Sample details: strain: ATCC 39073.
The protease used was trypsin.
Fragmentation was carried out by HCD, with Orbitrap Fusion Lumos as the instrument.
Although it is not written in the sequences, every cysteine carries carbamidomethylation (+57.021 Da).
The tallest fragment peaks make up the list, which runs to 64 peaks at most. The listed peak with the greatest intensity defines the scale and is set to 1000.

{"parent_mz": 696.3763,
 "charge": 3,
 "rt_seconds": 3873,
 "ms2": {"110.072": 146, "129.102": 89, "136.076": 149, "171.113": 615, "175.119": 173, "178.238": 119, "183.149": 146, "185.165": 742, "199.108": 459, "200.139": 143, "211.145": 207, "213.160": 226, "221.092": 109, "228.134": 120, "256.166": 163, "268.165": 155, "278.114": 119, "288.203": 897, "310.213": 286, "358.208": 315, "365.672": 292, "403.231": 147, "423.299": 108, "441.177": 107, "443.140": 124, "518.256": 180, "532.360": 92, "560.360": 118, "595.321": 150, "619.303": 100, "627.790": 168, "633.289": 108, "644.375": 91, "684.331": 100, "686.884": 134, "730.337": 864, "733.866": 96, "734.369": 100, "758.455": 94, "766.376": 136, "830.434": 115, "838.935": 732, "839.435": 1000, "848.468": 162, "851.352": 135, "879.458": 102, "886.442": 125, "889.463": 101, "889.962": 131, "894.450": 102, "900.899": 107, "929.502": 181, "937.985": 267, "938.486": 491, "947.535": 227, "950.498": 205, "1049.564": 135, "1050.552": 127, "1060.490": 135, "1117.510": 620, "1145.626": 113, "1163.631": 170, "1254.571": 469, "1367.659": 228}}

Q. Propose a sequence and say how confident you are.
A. LVPTPIVLHGSSGVPDDDIR (confidence 99%)

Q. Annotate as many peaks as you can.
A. y1 at 175.119; y2 at 288.203; y3 at 403.231; y4 at 518.256; y5 at 633.289; y6 at 730.337; y6++ at 365.672; y10 at 1060.490; y11 at 1117.510; y12 at 1254.571; y12++ at 627.790; y13 at 1367.659; y13++ at 684.331; y14++ at 733.866; y16++ at 838.935; y17++ at 889.463; y18++ at 937.985; b2 at 213.160; b3 at 310.213; a2 at 185.165; internal PT-CO at 171.113; internal PI-CO at 183.149; internal PT at 199.108; internal PI at 211.145; internal PIVL at 423.299; internal PDDD at 443.140; internal PIVLH at 560.360; H immonium at 110.072; y14++ isotope at 734.369; y16++ isotope at 839.435; y17++ isotope at 889.962; y18++ isotope at 938.486

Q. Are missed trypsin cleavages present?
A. Count: 0.